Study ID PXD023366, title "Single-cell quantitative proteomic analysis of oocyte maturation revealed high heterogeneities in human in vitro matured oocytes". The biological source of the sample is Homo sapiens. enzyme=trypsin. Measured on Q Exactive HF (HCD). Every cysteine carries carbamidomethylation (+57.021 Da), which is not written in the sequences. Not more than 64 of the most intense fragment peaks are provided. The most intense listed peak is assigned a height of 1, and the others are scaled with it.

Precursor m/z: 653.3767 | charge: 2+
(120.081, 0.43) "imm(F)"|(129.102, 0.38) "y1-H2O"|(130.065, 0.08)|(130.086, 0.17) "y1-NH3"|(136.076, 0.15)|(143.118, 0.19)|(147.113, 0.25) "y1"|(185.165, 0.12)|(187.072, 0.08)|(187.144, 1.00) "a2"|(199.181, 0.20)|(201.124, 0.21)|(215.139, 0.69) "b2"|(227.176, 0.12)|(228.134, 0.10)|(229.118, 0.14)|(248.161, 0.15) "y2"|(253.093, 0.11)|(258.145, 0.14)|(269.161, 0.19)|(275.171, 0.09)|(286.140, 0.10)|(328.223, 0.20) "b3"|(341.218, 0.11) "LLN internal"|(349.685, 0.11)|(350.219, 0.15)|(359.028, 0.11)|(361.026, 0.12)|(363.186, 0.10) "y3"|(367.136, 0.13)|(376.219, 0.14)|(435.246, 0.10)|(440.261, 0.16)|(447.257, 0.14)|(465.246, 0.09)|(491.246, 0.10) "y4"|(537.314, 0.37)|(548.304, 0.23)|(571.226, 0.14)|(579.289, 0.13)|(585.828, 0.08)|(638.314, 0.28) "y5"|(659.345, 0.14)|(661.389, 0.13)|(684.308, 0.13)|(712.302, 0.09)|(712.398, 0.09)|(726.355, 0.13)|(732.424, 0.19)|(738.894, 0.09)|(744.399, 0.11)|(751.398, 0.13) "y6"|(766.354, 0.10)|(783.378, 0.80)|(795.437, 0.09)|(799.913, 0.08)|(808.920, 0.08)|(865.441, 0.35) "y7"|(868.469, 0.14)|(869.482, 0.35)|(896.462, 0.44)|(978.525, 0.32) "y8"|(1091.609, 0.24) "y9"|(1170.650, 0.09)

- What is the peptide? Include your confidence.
  TLLLNIFQDTK
Conf.: near certain, 99%
Probable second peptide in the scan: VIHDNFGIVEGLM(ox)TTVHAITATQK/4 at m/z 653.60, with 275.171 y2, 350.219 b3, 376.219 y3, 447.257 y4, 465.246 b4, 548.304 y5, 579.289 b5, 661.389 y6, 726.355 b6, 732.424 y7, 783.378 b7, 869.482 y8, 896.462 b8, 1170.650 y11